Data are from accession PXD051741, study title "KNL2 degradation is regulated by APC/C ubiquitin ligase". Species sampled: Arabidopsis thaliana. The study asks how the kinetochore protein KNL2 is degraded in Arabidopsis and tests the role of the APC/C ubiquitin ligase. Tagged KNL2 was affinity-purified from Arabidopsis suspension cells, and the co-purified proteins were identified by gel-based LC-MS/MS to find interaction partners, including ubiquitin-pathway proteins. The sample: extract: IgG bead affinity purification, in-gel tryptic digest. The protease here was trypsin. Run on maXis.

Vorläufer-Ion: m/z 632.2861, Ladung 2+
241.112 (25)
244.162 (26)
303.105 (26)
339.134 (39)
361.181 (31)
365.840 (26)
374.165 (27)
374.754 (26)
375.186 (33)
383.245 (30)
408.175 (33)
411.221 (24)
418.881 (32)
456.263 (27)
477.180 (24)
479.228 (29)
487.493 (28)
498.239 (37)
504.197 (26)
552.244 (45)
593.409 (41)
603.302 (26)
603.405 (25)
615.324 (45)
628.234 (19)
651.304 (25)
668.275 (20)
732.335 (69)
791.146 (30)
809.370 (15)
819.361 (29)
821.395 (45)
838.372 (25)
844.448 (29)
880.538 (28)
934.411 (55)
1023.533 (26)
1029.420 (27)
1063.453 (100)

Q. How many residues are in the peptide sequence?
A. 11 residues long.

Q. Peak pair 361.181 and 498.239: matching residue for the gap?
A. Measured gap 137.058 versus residue mass 137.059: a match to histidine (H).

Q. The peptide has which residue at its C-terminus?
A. It is arginine (R).

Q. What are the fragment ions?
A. y(3) 361.18, y(4) 498.24, y(6) 732.34, y(8) 934.41, y(9) 1063.45

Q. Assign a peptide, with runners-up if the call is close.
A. SLESDFSHGER
Assignment confidence: near certain
Close rivals: none close

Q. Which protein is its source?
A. Vacuolar protein sorting-associated protein 54, chloroplastic (VPS54, F4JT76), residues 428 to 438; it is shared, with other genes numbering 3.

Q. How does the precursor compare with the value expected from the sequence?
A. Computed m/z 632.2836, giving +3.9 ppm error.

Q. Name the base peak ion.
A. mz=1063.453; ion=y(9); description=the last 9 residues (ESDFSHGER), charge 1+

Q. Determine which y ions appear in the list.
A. y3, y4, y6, y8 and y9.